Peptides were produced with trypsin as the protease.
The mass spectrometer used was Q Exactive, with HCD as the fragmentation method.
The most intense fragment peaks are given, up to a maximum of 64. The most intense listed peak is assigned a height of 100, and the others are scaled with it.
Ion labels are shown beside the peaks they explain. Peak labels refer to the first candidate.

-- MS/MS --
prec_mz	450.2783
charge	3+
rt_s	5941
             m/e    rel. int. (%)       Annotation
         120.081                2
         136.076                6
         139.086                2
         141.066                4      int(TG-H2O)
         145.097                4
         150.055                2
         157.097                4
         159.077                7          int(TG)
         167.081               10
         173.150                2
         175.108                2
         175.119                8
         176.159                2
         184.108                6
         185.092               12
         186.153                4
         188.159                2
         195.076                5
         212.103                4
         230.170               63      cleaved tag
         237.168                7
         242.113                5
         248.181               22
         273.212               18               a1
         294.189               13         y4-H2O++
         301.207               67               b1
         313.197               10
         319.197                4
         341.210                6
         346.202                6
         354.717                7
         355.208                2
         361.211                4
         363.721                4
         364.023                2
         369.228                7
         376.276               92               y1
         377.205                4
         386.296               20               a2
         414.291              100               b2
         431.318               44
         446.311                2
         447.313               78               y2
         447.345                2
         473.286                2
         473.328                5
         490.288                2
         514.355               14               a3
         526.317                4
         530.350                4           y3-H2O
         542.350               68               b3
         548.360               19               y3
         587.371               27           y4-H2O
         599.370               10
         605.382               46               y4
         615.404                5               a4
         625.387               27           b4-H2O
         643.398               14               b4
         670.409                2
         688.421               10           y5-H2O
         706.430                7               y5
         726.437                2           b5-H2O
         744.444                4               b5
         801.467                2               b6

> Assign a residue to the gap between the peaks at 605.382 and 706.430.
Difference 101.048, in line with threonine (T) (residue mass 101.048).

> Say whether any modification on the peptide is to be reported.
Yes. Modification(s): a TMT 6/10/11-plex tag on the N-terminus and a TMT 6/10/11-plex tag on K9.

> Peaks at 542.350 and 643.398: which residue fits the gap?
The spacing of 101.048 matches threonine (T), whose residue mass is 101.048.

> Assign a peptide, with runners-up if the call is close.
[+229.1629]-ALQTTGTAK[+229.1629]
Conf.: 0.99

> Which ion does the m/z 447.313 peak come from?
The ion y2 gives the peak at m/z 447.313; it corresponds to the last 2 residues (AK), charge 1+.

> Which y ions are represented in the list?
y1, y2, y3, y4 and y5.